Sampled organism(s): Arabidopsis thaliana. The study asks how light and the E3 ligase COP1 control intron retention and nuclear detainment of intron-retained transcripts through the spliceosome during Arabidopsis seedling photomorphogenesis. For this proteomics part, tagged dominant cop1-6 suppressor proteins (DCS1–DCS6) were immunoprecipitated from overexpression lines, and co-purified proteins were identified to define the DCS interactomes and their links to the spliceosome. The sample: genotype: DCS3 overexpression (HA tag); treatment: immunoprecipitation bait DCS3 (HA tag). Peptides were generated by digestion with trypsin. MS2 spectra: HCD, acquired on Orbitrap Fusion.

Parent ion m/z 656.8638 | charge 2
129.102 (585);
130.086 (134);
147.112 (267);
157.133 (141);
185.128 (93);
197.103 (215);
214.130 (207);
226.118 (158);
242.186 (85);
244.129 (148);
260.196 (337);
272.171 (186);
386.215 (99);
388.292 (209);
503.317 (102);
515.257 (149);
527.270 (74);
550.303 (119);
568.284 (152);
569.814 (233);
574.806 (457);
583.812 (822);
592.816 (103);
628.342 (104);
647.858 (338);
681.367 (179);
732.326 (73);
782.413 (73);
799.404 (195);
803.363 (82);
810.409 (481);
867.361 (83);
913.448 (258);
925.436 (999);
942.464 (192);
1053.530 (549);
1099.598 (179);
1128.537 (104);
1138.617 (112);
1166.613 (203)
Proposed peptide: GRPQELEDKLK - almost certain, 99%
Modified residues: none | Chemical formula: C56H97N17O19 | Precursor mass error: -1.2 ppm | Intensity explained: 77% | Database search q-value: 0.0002 | Residues whose order the peaks leave open: G1-R2, P3-E5
Explained peaks:
129.102 (585) y1-H2O;
130.086 (134) y1-NH3;
147.112 (267) y1;
157.133 (141) ?;
185.128 (93) ?;
197.103 (215) b2-NH3;
214.130 (207) b2;
226.118 (158) int. PQ;
242.186 (85) y2-H2O;
244.129 (148) int. DK;
260.196 (337) y2;
272.171 (186) ?;
386.215 (99) ?;
388.292 (209) y3;
503.317 (102) y4;
515.257 (149) ?;
527.270 (74) b9++;
550.303 (119) y9++;
568.284 (152) b5;
569.814 (233) ?;
574.806 (457) b10-H2O++;
583.812 (822) b10++;
592.816 (103) ?;
628.342 (104) ?;
647.858 (338) precursor-H2O++;
681.367 (179) b6;
732.326 (73) ?;
782.413 (73) a7;
799.404 (195) ?;
803.363 (82) ?;
810.409 (481) b7;
867.361 (83) ?;
913.448 (258) ?;
925.436 (999) b8;
942.464 (192) ?;
1053.530 (549) b9;
1099.598 (179) y9;
1128.537 (104) ?;
1138.617 (112) a10;
1166.613 (203) b10